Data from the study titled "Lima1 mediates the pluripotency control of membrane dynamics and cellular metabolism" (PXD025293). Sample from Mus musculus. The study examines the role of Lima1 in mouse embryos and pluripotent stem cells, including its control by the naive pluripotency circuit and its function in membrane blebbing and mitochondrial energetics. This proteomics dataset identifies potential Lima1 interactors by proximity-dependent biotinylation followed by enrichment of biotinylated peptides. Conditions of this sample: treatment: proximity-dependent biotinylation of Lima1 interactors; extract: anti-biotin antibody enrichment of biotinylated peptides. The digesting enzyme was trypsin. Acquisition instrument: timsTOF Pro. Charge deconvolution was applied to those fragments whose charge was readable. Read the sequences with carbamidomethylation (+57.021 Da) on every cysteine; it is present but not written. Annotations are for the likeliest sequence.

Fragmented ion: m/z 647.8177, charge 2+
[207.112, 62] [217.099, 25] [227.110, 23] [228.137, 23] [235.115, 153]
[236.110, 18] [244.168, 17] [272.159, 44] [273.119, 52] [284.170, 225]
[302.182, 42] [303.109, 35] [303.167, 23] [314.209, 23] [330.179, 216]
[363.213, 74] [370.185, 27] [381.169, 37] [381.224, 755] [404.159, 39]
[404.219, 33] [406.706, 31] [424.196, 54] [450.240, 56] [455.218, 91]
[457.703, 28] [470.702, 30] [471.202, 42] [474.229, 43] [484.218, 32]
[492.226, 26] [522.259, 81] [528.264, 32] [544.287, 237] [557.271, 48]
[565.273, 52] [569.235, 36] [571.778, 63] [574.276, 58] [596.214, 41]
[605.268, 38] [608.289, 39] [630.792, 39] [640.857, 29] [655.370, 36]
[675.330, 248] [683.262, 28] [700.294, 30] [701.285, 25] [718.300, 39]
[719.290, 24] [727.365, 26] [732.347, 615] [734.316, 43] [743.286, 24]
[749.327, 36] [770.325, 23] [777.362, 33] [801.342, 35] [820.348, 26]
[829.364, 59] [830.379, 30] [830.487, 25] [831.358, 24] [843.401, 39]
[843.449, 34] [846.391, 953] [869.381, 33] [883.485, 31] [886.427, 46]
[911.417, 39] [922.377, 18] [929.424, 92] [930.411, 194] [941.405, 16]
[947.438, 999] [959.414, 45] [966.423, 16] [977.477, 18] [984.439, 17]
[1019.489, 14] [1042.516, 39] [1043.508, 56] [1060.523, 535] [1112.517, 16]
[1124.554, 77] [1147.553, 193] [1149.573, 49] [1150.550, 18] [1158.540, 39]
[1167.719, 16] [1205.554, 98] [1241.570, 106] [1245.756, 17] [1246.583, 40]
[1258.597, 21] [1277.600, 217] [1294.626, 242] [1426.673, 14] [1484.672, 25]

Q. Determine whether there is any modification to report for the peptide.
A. None to report.

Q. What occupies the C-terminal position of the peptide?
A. Lysine (K).

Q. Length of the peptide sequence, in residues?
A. The peptide is 11 residues long.

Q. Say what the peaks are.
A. y2 284.170, y3 381.224, y4 544.287, y5 675.330, y6 732.347, y7 846.391, y8 947.438, y9 1060.523, y10 1147.553, y10^2 574.276, y3-H2O 363.213, y7-NH3 829.364, y8-H2O 929.424, y8-NH3 930.411, y9-H2O 1042.516, y10-H2O^2 565.273, b2-H2O 217.099, b3-H2O 330.179, b7-NH3 734.316, a2 207.112, precursor 1294.626, internal TNG 273.119, internal NGM 303.109, internal TNGM 404.159

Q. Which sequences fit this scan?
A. FSLTNGMYPHK
Assignment confidence: firm, 99%

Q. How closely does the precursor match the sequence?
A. The expected m/z is 647.8161, making the error +2.5 ppm.